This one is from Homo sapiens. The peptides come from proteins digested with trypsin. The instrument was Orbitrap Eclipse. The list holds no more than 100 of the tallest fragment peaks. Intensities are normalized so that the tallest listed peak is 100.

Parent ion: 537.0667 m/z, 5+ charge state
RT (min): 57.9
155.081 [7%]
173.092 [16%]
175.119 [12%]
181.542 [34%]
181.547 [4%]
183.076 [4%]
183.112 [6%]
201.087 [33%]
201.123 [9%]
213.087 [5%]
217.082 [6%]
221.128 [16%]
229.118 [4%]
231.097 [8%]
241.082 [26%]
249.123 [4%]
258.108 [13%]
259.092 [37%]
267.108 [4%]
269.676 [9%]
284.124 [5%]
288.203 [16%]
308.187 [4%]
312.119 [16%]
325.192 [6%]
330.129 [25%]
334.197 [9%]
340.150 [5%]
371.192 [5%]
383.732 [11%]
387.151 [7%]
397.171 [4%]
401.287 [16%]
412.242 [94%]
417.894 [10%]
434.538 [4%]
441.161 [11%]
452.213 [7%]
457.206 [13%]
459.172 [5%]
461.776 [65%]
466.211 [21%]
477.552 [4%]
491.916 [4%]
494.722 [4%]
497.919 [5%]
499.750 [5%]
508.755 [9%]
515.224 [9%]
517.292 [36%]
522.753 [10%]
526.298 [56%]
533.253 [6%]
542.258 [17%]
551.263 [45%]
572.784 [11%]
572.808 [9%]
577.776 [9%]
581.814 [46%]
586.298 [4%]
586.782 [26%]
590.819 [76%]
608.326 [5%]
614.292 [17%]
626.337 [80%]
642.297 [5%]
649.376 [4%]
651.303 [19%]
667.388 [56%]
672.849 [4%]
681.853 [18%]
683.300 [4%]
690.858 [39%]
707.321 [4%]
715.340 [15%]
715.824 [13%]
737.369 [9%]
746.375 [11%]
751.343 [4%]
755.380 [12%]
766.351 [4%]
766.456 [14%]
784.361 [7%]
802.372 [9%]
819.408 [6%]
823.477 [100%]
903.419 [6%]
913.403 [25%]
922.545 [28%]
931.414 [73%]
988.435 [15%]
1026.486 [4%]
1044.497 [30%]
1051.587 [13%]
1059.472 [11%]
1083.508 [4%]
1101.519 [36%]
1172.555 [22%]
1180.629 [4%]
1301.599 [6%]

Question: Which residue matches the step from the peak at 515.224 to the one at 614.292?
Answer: Between the peaks lies a gap of 99.068, matching valine (V), for which the residue mass is 99.068.

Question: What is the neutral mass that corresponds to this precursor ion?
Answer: 2680.297 Da [(m/z − 1.00728) × 5].

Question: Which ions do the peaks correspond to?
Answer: {"175.12": "y1", "288.20": "y2", "401.29": "y3", "269.68": "y4++", "667.39": "y5", "334.20": "y5++", "766.46": "y6", "383.73": "y6++", "823.48": "y7", "412.24": "y7++", "922.55": "y8", "461.78": "y8++", "308.19": "y8+++", "1051.59": "y9", "526.30": "y9++", "1180.63": "y10", "590.82": "y10++", "626.34": "y11++", "417.89": "y11+++", "690.86": "y12++", "755.38": "y13++", "819.41": "y15++", "249.12": "b2", "515.22": "b4", "614.29": "b5", "715.34": "b6", "802.37": "b7", "931.41": "b8", "466.21": "b8++", "1044.50": "b9", "522.75": "b9++", "1101.52": "b10", "551.26": "b10++", "1172.56": "b11", "586.78": "b11++", "1301.60": "b12", "651.30": "b12++", "715.82": "b13++", "751.34": "b14++", "649.38": "y5-H2O", "325.19": "y5-H2O++", "517.29": "y9-H2O++", "581.81": "y10-H2O++", "681.85": "y12-H2O++", "746.38": "y13-H2O++", "784.36": "b7-H2O", "913.40": "b8-H2O", "457.21": "b8-H2O++", "1026.49": "b9-H2O", "1083.51": "b10-H2O", "542.26": "b10-H2O++", "577.78": "b11-H2O++", "642.30": "b12-H2O++", "221.13": "a2", "586.30": "a5", "903.42": "a8", "173.09": "int AE-CO", "183.08": "int AE-H2O", "183.11": "int VT-H2O", "201.09": "int AE", "201.12": "int VT", "217.08": "int SE", "229.12": "int EV", "231.10": "int EE-CO", "241.08": "int EE-H2O", "258.11": "int GAE", "259.09": "int EE", "267.11": "int EH", "312.12": "int AEE-H2O", "330.13": "int AEE", "371.19": "int EIGA", "387.15": "int GAEE", "459.17": "int EEAE"}

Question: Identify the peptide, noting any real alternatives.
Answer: TFEHVTSEIGAEEAEEVGVEHLLR (prob. 99%)

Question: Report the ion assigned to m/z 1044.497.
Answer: The peak at m/z 1044.497 is b9: the first 9 residues (TFEHVTSEI), charge 1+.

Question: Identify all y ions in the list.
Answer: y1, y2, y3, y4, y5, y6, y7, y8, y9, y10, y11, y12, y13 and y15.

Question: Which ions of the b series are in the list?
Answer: b2, b4, b5, b6, b7, b8, b9, b10, b11, b12, b13 and b14.